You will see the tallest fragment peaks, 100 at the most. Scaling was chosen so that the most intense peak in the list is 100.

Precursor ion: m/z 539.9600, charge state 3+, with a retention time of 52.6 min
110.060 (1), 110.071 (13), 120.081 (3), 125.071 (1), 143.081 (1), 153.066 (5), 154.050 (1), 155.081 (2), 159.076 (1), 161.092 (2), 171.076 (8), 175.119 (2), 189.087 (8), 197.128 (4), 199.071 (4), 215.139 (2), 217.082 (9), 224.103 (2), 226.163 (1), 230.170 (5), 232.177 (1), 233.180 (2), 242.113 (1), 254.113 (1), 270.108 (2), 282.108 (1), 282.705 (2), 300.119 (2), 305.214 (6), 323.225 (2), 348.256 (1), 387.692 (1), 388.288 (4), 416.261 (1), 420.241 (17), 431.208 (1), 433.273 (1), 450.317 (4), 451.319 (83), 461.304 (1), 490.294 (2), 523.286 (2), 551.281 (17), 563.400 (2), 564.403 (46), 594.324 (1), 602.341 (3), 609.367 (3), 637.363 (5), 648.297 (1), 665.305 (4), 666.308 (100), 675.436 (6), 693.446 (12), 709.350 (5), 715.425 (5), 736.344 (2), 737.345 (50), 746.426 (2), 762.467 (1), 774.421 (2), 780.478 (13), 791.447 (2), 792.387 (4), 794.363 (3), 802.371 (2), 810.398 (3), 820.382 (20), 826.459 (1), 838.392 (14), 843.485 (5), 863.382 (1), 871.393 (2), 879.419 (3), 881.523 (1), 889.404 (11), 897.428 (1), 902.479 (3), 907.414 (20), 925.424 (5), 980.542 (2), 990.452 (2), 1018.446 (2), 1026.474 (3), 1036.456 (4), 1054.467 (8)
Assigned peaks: 161.092 [TS-CO internal] | 171.076 [TS-H2O internal] | 189.087 [TS internal] | 199.071 [SE-H2O internal] | 217.082 [SE internal] | 226.163 [y1²⁺] | 282.705 [y2²⁺] | 305.214 [tag ion] | 420.241 [b1] | 451.319 [y1] | 523.286 [a2] | 551.281 [b2] | 564.403 [y2] | 648.297 [b3-H2O] | 666.308 [b3] | 675.436 [y3-H2O] | 693.446 [y3] | 709.350 [a4] | 737.345 [b4] | 762.467 [y4-H2O] | 780.478 [y4] | 810.398 [a5] | 820.382 [b5-H2O] | 838.392 [b5] | 881.523 [y5] | 897.428 [a6] | 907.414 [b6-H2O] | 925.424 [b6] | 1026.474 [a7] | 1036.456 [b7-H2O] | 1054.467 [b7]
Best candidate: [TMTpro]-DMDATSELK[TMTpro]
Posterior probability: 99%
Modified residues: a TMTpro tag on the N-terminus and a TMTpro tag on K9; Chemical formula: C56[13C]14H118N12[15N]4O24S; Theoretical neutral mass: 1616.8577 Da; Error: +0.3 ppm; Bonds covered: 8 of 8; Protein match: ER membrane protein complex subunit 5 (Mmgt1, B5DF51); Residues: 69-77; Species: Rattus norvegicus; Order taken from the database: none

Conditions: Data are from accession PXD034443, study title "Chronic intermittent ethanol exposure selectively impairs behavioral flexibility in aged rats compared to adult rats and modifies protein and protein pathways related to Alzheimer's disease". The sample comes from Rattus norvegicus. The sample: material: hippocampus; time: young adult (8 weeks old at start); tmt mix: ethanol gavage and water gavage rats; fraction: 16. For digestion, trypsin was used. Spectra from Q Exactive HF.